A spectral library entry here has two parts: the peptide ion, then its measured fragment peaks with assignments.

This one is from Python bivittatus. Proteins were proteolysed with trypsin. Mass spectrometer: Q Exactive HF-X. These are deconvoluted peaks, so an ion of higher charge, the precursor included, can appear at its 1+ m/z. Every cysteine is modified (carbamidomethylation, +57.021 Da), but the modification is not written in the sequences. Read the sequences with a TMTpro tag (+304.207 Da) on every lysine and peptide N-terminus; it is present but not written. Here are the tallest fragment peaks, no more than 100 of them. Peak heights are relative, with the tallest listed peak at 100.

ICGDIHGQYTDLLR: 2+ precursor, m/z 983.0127
```text
110.072 : 2 "imm(H)"
138.055 : 2
175.119 : 12 "y1"
230.170 : 4
232.177 : 1
233.180 : 2
288.203 : 2 "y2"
305.214 : 7 "intact tag"
390.303 : 8 "a1"
401.287 : 20 "y3"
418.298 : 15 "b1"
451.319 : 1
516.313 : 2 "y4"
578.330 : 3 "b2"
617.362 : 2 "y5"
750.377 : 19 "b4"
780.425 : 3 "y6"
835.467 : 1 "a5"
863.460 : 6 "b5"
908.481 : 2 "y7"
928.453 : 1
965.505 : 5 "y8"
966.508 : 7
974.508 : 3
1000.519 : 6 "b6"
1041.535 : 1
1057.540 : 2 "b7"
1074.567 : 1
1102.563 : 10 "y9"
1185.601 : 4 "b8"
1198.627 : 1 "y10-NH3"
1215.647 : 25 "y10"
1249.758 : 3
1313.654 : 1 "y11-NH3"
1330.673 : 2 "y11"
1348.662 : 2 "b9"
1388.698 : 6
1404.600 : 2
1409.618 : 2
1432.701 : 2
1531.702 : 1
1547.725 : 3 "y13"
1548.728 : 16
1564.737 : 5 "b11"
1565.739 : 6 "b11 iso1"
1661.811 : 2
1677.821 : 2 "b12"
1718.854 : 1
1733.846 : 3
1736.859 : 3
1749.865 : 1
1765.870 : 1
1787.857 : 4
1791.879 : 11
1791.905 : 1
1804.882 : 35
1809.898 : 58
1836.886 : 5
1875.011 : 1
1921.992 : 1
1948.991 : 4
1966.018 : 100
```
Est. probability: 0.99

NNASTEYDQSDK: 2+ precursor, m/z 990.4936
```text
179.170 : 1
210.708 : 1
230.170 : 7
232.177 : 2
233.180 : 5
305.214 : 6 "intact tag"
388.288 : 3
419.257 : 7 "b1"
451.320 : 22 "y1"
505.306 : 1 "a2"
533.301 : 7 "b2"
566.347 : 5 "y2"
576.343 : 3 "a3"
604.337 : 10 "b3"
653.379 : 7 "y3"
691.369 : 6 "b4"
763.427 : 1 "y4-H2O"
764.412 : 5 "y4-NH3"
774.406 : 2 "b5-H2O"
781.437 : 13 "y4"
792.417 : 4 "b5"
893.463 : 2 "a6"
896.464 : 7 "y5"
904.447 : 1
921.459 : 10 "b6"
981.990 : 5
1056.525 : 1 "a7"
1059.527 : 8 "y6"
1084.522 : 5 "b7"
1182.528 : 2 "b8-NH3"
1188.569 : 5 "y7"
1199.550 : 18 "b8"
1289.620 : 5 "y8"
1327.608 : 5 "b9"
1377.653 : 6
1415.640 : 2
1448.692 : 3
1512.645 : 2 "b11-NH3"
1529.667 : 11 "b11"
1548.675 : 2
1562.731 : 3
1658.726 : 1
1676.774 : 3
1748.812 : 2
1751.817 : 2
1785.801 : 1
1790.817 : 1
1802.827 : 6
1804.825 : 2
1806.839 : 10
1819.845 : 34
1823.859 : 30
1945.946 : 2
1963.956 : 15
1980.981 : 100
```
Est. probability: 0.99

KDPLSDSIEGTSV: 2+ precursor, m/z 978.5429
```text
136.076 : 4
141.102 : 2
175.119 : 7
187.108 : 2 "y2-H2O"
189.087 : 5 "int. TS"
205.118 : 10 "y2"
217.082 : 3
228.098 : 3
230.170 : 11
232.177 : 3
233.180 : 6
270.108 : 3 "int. EGT-H2O"
288.119 : 2 "int. EGT"
298.139 : 5
305.214 : 8 "intact tag"
320.091 : 3
323.225 : 3
339.130 : 2
345.177 : 3 "y4-H2O"
357.140 : 3
369.261 : 4
385.172 : 3
388.288 : 2
404.283 : 8
413.203 : 3 "int. DPLS"
426.273 : 3
451.320 : 13
475.321 : 6
483.256 : 2
492.230 : 2 "y5"
500.283 : 23
517.846 : 5
546.360 : 12
550.388 : 5
566.354 : 4
629.326 : 9
647.404 : 7
691.407 : 3
692.407 : 10
695.417 : 3
696.421 : 4
697.424 : 8
737.516 : 10 "b1"
742.361 : 3
742.410 : 8
761.447 : 21
846.538 : 3
851.539 : 2
852.543 : 100 "b2"
872.450 : 3
874.531 : 14
942.488 : 4
990.562 : 3
1039.542 : 23
1046.578 : 4
1062.679 : 26 "b4"
1086.528 : 2 "y11-H2O"
1103.604 : 4
1104.531 : 6
1109.623 : 10
1126.574 : 14
1149.711 : 7 "b5"
1194.632 : 3
1255.615 : 4
1264.738 : 73 "b6"
1304.719 : 2
1308.731 : 4
1323.776 : 8 "a7"
1333.760 : 18 "b7-H2O"
1342.649 : 11
1351.771 : 71 "b7"
1418.849 : 4
1433.760 : 8
1436.860 : 21 "a8"
1438.779 : 4
1446.844 : 21 "b8-H2O"
1464.854 : 38 "b8"
1505.714 : 8
1565.901 : 6 "a9"
1575.887 : 3 "b9-H2O"
1593.897 : 62 "b9"
1632.903 : 2 "b10-H2O"
1650.918 : 36 "b10"
1705.958 : 3
1707.946 : 8
1723.971 : 11 "a11"
1733.955 : 18 "b11-H2O"
1751.964 : 19 "b11"
1776.920 : 3
1782.942 : 3
1794.941 : 12
1799.959 : 19
1802.975 : 5
1811.003 : 2 "a12"
1820.986 : 10 "b12-H2O"
1838.996 : 6 "b12"
1857.010 : 3
1920.056 : 4
1938.065 : 10
1956.076 : 33 "p"
```
Est. probability: 0.99